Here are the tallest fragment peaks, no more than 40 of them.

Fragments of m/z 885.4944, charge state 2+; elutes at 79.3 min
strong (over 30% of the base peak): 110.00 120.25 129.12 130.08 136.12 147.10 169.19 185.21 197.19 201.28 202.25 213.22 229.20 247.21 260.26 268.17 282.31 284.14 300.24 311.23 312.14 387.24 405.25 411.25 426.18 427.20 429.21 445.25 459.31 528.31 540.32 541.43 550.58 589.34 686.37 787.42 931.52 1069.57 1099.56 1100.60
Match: VLLPAIESC(cam)INTQALK [0.90]
Modifications: carbamidomethylation on C9
Molecular formula: C78H136N20O24S
Precursor mass error: -0.8 ppm
Matched intensity: 26%
Bond coverage: 5 of 15
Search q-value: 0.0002
Peak assignments:
b2: 213.22
y1-18: 129.12
y1: 147.10
a2: 185.21
y2: 260.26
y4: 459.31
b4-18: 405.25
y7: 787.42

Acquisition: The biological source of the sample is Salmonella phage SPN3US. Recorded for this sample: material: cells; medium: M9CA medium with glucose. Proteins were digested with trypsin. The data come from Orbitrap Fusion Lumos. Fragments were measured at unit resolution, so match them within 0.5 m/z.